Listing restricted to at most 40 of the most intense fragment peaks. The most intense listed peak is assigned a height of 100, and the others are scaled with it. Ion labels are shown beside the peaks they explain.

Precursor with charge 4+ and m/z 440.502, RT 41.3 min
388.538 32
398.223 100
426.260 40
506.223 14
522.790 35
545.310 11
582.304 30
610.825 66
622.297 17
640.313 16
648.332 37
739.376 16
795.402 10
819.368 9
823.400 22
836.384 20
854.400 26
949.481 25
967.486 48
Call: no peptide assigned

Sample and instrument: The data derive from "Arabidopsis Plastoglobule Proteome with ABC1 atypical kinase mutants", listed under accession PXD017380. The sample derives from Arabidopsis thaliana. The sample: strain: Col-0; time: 2.5 weeks growth; medium: soil, 16 hour photoperiod. Protease for the digest: trypsin. The peptides were measured on Q Exactive.